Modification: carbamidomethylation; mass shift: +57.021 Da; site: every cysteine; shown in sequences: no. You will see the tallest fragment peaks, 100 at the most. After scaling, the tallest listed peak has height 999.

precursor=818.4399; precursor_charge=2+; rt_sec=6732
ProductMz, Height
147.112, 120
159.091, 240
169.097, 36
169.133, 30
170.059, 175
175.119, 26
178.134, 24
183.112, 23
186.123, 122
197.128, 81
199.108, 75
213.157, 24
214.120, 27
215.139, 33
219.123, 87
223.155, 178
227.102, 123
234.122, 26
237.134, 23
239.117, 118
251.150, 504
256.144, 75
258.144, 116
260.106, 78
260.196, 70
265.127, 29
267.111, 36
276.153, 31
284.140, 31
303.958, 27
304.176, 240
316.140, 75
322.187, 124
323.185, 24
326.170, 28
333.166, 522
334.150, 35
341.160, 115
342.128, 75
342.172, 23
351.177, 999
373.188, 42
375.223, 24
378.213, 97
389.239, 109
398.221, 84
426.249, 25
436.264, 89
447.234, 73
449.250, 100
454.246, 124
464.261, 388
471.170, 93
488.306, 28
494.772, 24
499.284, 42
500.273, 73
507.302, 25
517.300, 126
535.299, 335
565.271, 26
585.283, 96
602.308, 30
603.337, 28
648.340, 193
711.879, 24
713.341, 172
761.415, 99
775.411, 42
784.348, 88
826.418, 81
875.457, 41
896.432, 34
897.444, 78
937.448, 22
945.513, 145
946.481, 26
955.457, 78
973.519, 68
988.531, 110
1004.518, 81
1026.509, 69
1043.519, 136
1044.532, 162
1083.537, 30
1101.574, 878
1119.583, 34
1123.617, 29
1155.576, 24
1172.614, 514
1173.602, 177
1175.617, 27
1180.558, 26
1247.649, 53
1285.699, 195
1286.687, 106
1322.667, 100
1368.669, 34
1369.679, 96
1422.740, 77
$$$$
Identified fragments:
| m/z | ion |
|---|---|
| 147.112 | y1 |
| 276.153 | y2 |
| 389.239 | y3 |
| 517.300 | y4 |
| 648.340 | y5 |
| 761.415 | y6 |
| 1004.518 | y8 |
| 1101.574 | y9 |
| 1172.614 | y10 |
| 1285.699 | y11 |
| 1422.740 | y12 |
| 711.879 | y12 2+ |
| 214.120 | b2 |
| 351.177 | b3 |
| 464.261 | b4 |
| 535.299 | b5 |
| 875.457 | b8 |
| 988.531 | b9 |
| 494.772 | b9 2+ |
| 1119.583 | b10 |
| 1247.649 | b11 |
| 258.144 | y2-H2O |
| 499.284 | y4-H2O |
| 500.273 | y4-NH3 |
| 1155.576 | y10-NH3 |
| 333.166 | b3-H2O |
| 334.150 | b3-NH3 |
| 447.234 | b4-NH3 |
| 186.123 | a2 |
| 323.185 | a3 |
| 436.264 | a4 |
| 507.302 | a5 |
| 169.097 | int AP |
| 223.155 | int HL-CO |
| 237.134 | int VH |
| 251.150 | int HL |
| 260.106 | int MQ |
| 322.187 | int HLA |
| 341.160 | int PGW |
| 373.188 | int LMQ |
| 454.246 | int PGWL |
| 585.283 | int PGWLM |
| 713.341 | int PGWLMQ |
| 159.091 | W immonium |
Ranking:
1. NVHLAPGWLMQLEK, 0.99
Formula: C75H118N20O19S; Share of listed intensity explained: 66%; Bond coverage: 11 of 13; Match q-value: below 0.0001; Order taken from the database: N1-V2, G7-W8

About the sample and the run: Species of origin: Homo sapiens. Sample conditions: material: primary meningeal cells; extract: tryptic digest, total proteome. Cleaved with trypsin. Measurements were performed with Q Exactive HF as the instrument.